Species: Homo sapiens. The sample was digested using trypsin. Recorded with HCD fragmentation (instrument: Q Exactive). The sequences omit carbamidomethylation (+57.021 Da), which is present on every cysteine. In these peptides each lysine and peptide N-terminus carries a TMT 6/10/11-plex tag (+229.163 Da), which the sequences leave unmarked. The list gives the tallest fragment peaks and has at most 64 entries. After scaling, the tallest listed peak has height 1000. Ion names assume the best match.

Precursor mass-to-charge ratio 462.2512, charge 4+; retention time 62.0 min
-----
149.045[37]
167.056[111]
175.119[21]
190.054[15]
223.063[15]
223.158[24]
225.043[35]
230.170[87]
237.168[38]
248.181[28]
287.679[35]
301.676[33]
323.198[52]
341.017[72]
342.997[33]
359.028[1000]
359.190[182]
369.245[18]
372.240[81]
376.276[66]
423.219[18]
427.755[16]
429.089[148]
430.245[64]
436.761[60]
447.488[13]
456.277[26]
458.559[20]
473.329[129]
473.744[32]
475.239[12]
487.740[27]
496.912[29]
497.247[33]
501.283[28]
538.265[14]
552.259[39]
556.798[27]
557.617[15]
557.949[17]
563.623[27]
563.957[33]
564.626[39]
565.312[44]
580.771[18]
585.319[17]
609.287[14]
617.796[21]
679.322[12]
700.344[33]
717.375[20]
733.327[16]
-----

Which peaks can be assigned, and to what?
b4++: 359.19
y2: 473.33
intact tag: 230.17
y5++: 372.24
y1: 376.28
y6++: 436.76
y8++: 565.31
b7++: 552.26
y2++: 237.17
b3++: 301.68
b4-NH3: 700.34
y7++: 501.28
b6++: 487.74
y8-NH3++: 556.80
b2-NH3: 456.28
b4: 717.38
b10+++: 458.56
b5++: 423.22
b8++: 580.77
b3-NH3: 585.32
y6-H2O++: 427.76
b9++: 609.29

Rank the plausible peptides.
RSEDQEEGGRPK
Match probability: 0.99

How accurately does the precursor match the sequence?
The calculated m/z equals 462.2509; accordingly, the error equals +0.6 ppm.